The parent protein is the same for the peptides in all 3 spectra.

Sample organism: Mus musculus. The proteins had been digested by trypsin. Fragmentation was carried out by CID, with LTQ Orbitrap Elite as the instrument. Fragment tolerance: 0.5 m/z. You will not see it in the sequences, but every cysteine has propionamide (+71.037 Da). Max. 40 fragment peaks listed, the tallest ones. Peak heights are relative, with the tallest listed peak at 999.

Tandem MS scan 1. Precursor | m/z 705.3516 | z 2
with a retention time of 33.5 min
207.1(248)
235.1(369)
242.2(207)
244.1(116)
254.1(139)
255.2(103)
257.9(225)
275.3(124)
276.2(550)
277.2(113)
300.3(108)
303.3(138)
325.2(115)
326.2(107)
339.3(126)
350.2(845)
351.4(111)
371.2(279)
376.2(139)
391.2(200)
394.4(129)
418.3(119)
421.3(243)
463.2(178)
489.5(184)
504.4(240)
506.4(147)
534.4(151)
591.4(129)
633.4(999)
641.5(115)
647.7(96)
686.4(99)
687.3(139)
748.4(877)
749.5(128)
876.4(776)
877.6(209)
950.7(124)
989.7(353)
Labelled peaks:
- y2, 276.2
- y3, 391.2
- y4, 504.4
- y5, 633.4
- y6, 748.4
- y7, 876.4
- y8, 989.7
- b2, 235.1
- b3, 350.2
- b4, 421.3
- b5, 534.4
- a5, 506.4
- b3 isotope, 351.4
- y6 isotope, 749.5
- y7 isotope, 877.6
Plausible peptides:
#1 YADALKDEIDRT, probability 0.99

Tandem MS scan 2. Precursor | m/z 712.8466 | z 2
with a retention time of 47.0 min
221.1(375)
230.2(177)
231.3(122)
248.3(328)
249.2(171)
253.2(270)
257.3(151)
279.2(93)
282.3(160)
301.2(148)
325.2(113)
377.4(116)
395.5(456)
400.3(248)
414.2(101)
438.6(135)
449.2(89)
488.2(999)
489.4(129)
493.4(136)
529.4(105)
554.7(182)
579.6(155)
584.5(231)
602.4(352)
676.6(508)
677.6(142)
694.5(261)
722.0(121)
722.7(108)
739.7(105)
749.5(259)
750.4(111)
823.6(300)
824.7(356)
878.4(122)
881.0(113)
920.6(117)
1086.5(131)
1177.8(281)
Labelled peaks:
- y2, 248.3
- y3, 395.5
- y5, 579.6
- y6, 676.6
- y7, 823.6
- b2, 221.1
- b5, 602.4
- b6, 749.5
- y3-H2O, 377.4
- y9-H2O²⁺, 529.4
- b5-H2O, 584.5
- y6 isotope, 677.6
- b6 isotope, 750.4
Plausible peptides:
#1 GYEDHFPAIFTK, probability 0.98

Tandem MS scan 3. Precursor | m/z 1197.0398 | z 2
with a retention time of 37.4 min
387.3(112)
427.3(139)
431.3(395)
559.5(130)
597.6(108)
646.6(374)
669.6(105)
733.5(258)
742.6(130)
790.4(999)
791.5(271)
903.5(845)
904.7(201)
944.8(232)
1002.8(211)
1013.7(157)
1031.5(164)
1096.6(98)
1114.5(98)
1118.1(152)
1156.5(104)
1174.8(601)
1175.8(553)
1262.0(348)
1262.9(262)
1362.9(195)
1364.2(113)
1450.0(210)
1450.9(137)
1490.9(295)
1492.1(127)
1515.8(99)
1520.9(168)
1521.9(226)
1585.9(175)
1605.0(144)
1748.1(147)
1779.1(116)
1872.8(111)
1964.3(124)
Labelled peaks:
- y4, 431.3
- y5, 559.5
- y6, 646.6
- y7, 733.5
- y8, 790.4
- y9, 903.5
- y10, 1002.8
- y12, 1174.8
- y13, 1262.0
- y14, 1362.9
- y15, 1450.0
- y16, 1520.9
- y18, 1779.1
- b9, 944.8
- b10, 1031.5
- b15, 1490.9
- b18, 1748.1
- b6-H2O, 597.6
- b10-H2O, 1013.7
- b11-H2O, 1114.5
- b16-H2O, 1585.9
- y8 isotope, 791.5
- y9 isotope, 904.7
- y12 isotope, 1175.8
- y13 isotope, 1262.9
- y15 isotope, 1450.9
Plausible peptides:
#1 DLEAGEEEASTSGDVLGSSQGAQR, probability 0.99

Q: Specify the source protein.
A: 1700080O16Rik protein (Magea14, Q9D9G4).

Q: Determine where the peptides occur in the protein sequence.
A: DLEAGEEEASTSGDVLGSSQGAQR (23-46), GYEDHFPAIFTK (110-121), YADALKDEIDRT (273-284).

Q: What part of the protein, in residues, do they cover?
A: 17% coverage, from 48 of 284 residues.